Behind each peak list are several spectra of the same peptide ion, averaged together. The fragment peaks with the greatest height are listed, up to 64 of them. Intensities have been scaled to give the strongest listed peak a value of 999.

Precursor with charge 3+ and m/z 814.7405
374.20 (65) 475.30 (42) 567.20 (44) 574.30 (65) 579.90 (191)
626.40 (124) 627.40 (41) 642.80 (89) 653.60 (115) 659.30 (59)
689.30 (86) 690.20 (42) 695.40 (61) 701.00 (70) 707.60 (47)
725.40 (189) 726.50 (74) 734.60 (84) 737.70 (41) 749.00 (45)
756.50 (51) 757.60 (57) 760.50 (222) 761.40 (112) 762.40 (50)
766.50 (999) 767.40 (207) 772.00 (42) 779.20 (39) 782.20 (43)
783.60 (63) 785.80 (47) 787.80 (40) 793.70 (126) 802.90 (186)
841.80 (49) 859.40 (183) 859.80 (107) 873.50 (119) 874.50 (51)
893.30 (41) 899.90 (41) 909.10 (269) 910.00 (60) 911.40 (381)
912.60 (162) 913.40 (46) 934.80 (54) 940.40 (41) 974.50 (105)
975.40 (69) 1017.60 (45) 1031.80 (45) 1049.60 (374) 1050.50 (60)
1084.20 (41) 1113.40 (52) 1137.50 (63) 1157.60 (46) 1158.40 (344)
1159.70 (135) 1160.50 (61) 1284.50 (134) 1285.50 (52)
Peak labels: 766.50 (y14++), 911.40 (b9), 1049.60 (y20++), 1158.40 (y11), 909.10 (y17++), 760.50 (y7), 579.90 (y11++), 725.40 (b7), 859.40 (y16++), 912.60 (b9 M+1), 1284.50 (b12), 626.40 (b6), 873.50 (y8), 653.60 (y12++), 761.40 (y7 M+1), 974.50 (y9), 642.80 (b12++), 689.30 (y6), 734.60 (b14++), 726.50 (b7 M+1), 975.40 (y9 M+1), 574.30 (y5), 1137.50 (b11), 1285.50 (b12 M+1), 874.50 (y8 M+1), 690.20 (y6 M+1), 475.30 (y4), 627.40 (b6 M+1), 1084.20 (b21++)
Candidate peptides:
1. SEKPAIVGEPEM[Oxidation]PSTIADVAQEK (prob. 99%)
Molecular formula: C104H172N26O39S; Monoisotopic mass: 2441.1996 Da; Bond coverage: 13 of 22; Species: Escherichia coli; Residues whose order the peaks leave open: S1-K3, P4-I6, G8-E9, P10-E11, P13-S14, A20-Q21, E22-K23

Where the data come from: This one is from Escherichia coli. Method used for fragmentation: CID. Fragment masses are of low resolution, good to about 0.5 m/z.